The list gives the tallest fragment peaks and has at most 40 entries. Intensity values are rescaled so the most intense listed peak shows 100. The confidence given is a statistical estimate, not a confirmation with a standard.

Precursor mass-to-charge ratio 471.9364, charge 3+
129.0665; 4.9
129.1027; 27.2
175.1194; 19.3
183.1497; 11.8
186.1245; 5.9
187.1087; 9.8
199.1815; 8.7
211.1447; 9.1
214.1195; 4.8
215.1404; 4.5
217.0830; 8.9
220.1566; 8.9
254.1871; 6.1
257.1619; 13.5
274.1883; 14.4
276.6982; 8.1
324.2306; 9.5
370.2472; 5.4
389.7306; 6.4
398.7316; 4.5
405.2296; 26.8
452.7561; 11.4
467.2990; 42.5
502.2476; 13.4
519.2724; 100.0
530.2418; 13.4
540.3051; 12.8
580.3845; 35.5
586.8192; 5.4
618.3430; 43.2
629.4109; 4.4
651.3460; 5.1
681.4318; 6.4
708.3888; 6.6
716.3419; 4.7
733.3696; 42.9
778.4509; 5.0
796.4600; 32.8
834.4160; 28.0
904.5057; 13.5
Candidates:
* AGKPILTDVNMVR 0.99
PTMs: none
Precursor mass error: +4.5 ppm
Share of listed intensity explained: 79%
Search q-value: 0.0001
From protein: Precorrin-8X methylmutase /cobalt-precorrin 8 methylmutase (SAMN02745219_00947, A0A1M6DKG9)
Residues the ladder does not order: A1-G2, P4-I5
Labelled peaks: 129.0665 -> b2 | 175.1194 -> y1 | 183.1497 -> internal PI-CO | 186.1245 -> internal GK | 211.1447 -> internal PI | 214.1195 -> internal VN | 215.1404 -> internal LT | 217.0830 -> internal TD | 257.1619 -> b3 | 274.1883 -> y2 | 324.2306 -> internal PIL | 389.7306 -> b8-H2O(2+) | 398.7316 -> b8(2+) | 405.2296 -> y3 | 467.2990 -> b5 | 502.2476 -> y4-NH3 | 519.2724 -> y4 | 540.3051 -> internal PILTD | 580.3845 -> b6 | 618.3430 -> y5 | 681.4318 -> b7 | 716.3419 -> y6-NH3 | 733.3696 -> y6 | 778.4509 -> b8-H2O | 796.4600 -> b8 | 834.4160 -> y7

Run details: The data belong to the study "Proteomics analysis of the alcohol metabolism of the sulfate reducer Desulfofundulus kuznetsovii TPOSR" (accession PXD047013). organism=Desulfofundulus sp. TPOSR. Experimental condition: strain: TPOSR (DSM 110707); genome: GCF_011393055.1; material: cells; treatment: lactate (20 mM) as electron donor; time: mid-exponential phase. The digest was prepared with trypsin. The spectra come from Orbitrap Exploris 480, and fragmentation was by HCD.